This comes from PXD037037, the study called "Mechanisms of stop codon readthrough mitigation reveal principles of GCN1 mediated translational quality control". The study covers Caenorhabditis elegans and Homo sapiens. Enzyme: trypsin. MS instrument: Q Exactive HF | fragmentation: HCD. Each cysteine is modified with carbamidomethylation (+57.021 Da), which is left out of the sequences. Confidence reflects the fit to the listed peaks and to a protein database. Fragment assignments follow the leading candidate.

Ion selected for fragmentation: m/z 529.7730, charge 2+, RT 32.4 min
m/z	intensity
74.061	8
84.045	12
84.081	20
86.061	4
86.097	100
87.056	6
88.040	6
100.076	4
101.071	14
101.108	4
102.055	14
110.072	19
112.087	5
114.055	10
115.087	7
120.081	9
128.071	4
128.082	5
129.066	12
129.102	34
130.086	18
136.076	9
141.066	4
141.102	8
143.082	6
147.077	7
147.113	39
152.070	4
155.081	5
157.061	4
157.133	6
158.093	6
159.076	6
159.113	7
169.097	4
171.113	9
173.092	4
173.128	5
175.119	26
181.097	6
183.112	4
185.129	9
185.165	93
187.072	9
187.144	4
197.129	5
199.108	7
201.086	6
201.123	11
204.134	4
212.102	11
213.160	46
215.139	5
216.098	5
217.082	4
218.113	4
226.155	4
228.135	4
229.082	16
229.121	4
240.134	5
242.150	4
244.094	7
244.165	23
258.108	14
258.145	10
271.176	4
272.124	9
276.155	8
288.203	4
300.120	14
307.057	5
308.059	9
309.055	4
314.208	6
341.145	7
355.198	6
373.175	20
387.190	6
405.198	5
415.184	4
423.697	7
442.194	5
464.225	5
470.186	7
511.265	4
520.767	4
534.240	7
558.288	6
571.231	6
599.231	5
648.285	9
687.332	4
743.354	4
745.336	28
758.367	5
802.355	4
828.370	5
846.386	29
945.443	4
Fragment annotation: y1 = 147.113 | y2 = 276.155 | y3 = 405.198 | y4 = 534.240 | y5 = 648.285 | y6 = 745.336 | y6^2+ = 373.175 | y7 = 846.386 | y7^2+ = 423.697 | b2 = 213.160 | b3 = 314.208 | y1-H2O = 129.102 | y1-NH3 = 130.086 | y2-H2O = 258.145 | y3-H2O = 387.190 | y7-H2O = 828.370 | y7-NH3^2+ = 415.184 | y8-H2O^2+ = 464.225 | a2 = 185.165 | parent-H2O^2+ = 520.767 | int TP-CO = 171.113 | int VT-CO = 173.128 | int TP-H2O = 181.097 | int VT-H2O = 183.112 | int TP = 199.108 | int VT = 201.123 | int PN = 212.102 | int NE-CO = 216.098 | int NE = 244.094 | int PNE = 341.145 | int TPNE = 442.194 | int PNEE = 470.186 | int PNEEE = 599.231 | imm. T = 74.061 | imm. E-H2O = 84.045 | imm. K-NH3 = 84.081 | imm. L/I = 86.097 | imm. N = 87.056 | imm. K = 101.108 | imm. E = 102.055
Possible peptides: {"LVTPNEEEK": 0.99}
Modifications: none; Formula: C45H75N11O18; Monoisotopic mass: 1057.5292 Da; Precursor mass error: +2.2 ppm; Cleavages seen: 7 of 8; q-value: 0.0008; Protein match: BSD domain-containing protein (CELE_Y97E10AR.6, Q965R9); Protein positions: 105-113; Order not shown by the fragments: L1-V2